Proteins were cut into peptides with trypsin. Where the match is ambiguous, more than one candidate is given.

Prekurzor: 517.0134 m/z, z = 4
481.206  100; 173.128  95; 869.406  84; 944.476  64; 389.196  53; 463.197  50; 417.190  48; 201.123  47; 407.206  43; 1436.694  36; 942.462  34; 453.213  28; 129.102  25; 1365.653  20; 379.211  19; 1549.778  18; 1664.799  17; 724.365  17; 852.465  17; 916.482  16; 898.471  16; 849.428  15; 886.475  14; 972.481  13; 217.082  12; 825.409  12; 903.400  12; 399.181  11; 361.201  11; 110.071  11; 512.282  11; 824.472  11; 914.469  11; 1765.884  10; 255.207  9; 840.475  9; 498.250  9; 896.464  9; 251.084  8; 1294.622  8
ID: SLVTDLAAANHFTPDHLDK
Confidence: very high, 99%
PTMs: none; Formula: C91H141N25O30; Calculated monoisotopic mass: 2064.0276 Da; Precursor mass error: -1.5 ppm; Intensity explained: 43%; Bonds covered: 10 of 18; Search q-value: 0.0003
What each peak is: 110.07 immonium H | 129.10 y(1)-H2O | 173.13 a(2) | 201.12 b(2) | 399.18 int. NHF | 481.21 int. DHLD | 498.25 b(5)-H2O | 512.28 y(4) | 724.37 y(6) | 825.41 y(7) | 972.48 y(8) | 1294.62 y(11) | 1365.65 y(12) | 1436.69 y(13) | 1549.78 y(14) | 1664.80 y(15)